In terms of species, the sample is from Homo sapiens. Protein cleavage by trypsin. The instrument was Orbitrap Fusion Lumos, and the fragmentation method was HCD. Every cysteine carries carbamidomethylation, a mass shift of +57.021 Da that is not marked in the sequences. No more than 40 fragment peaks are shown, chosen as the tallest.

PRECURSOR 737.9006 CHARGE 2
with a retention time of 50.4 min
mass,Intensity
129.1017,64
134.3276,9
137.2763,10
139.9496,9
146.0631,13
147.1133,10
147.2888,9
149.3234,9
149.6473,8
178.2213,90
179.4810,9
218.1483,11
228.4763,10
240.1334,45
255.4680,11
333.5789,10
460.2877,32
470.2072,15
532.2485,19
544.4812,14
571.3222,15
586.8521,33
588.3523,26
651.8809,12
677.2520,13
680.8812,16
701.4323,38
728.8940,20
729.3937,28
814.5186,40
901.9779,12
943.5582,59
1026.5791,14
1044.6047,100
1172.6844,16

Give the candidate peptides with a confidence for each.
{"(+42.01)-MEKTELIQK(+114.04)AK": "almost certain, 99%"}

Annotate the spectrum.
147.11 is y1 | 218.15 is y2 | 460.29 is y3 | 588.35 is y4 | 701.43 is y5 | 814.52 is y6 | 943.56 is y7 | 1044.60 is y8 | 1172.68 is y9 | 586.85 is y9 2+ | 532.25 is b4 | 129.10 is y1-H2O | 571.32 is y4-NH3 | 1026.58 is y8-H2O | 146.06 is a1 | 728.89 is precursor-H2O 2+ | 729.39 is precursor-NH3 2+

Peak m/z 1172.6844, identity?
Ion: y9. m/z: 1172.6844. Corresponds to the last 9 residues (KTELIQKAK), charge 1+.

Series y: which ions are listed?
y1, y2, y3, y4, y5, y6, y7, y8 and y9.

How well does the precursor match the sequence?
theoretical_mz=737.9003; error=+0.4 ppm.